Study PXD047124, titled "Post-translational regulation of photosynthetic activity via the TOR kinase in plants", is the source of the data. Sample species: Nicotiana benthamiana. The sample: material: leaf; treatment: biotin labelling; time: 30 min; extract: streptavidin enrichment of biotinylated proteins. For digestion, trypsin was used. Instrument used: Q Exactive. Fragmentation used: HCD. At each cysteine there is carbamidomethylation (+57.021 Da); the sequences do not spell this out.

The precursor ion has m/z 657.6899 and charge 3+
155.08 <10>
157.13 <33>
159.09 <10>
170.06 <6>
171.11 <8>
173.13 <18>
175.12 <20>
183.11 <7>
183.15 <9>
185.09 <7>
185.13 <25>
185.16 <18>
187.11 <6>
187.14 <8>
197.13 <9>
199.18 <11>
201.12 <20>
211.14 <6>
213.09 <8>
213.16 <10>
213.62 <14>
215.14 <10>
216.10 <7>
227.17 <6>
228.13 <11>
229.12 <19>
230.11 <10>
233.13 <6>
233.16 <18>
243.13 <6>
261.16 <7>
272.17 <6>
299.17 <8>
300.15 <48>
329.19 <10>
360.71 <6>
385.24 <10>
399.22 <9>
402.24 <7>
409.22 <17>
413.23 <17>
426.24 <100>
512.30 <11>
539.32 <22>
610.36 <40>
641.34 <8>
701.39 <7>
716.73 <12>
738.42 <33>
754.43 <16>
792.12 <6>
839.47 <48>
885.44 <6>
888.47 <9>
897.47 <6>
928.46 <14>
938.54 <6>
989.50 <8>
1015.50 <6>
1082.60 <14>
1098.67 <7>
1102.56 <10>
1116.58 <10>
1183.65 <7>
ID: ALDLVEFTGSVTQALPGPR - 99%
Monoisotopic mass: 1970.0473 Da; Precursor error: +0.3 ppm; Bond coverage: 15 of 18; Precursor neutral mass: 1970.048 Da
Peak identities: 155.08 internal PG, 157.13 a2, 173.13 internal VT-CO, 175.12 y1, 183.11 internal VT-H2O, 183.15 internal LP-CO, 185.13 b2, 185.16 internal LV-CO, 187.11 internal SV, 201.12 internal VT, 211.14 internal LP, 213.16 internal LV, 213.62 y4²⁺, 229.12 internal LD, 230.11 internal TQ, 272.17 y2, 300.15 b3, 329.19 y3, 385.24 a4, 409.22 y4-NH3, 413.23 b4, 426.24 y4, 512.30 b5, 539.32 y5, 610.36 y6, 641.34 b6, 738.42 y7, 839.47 y8, 928.46 b9-H2O, 938.54 y9, 1015.50 b10-H2O, 1082.60 y11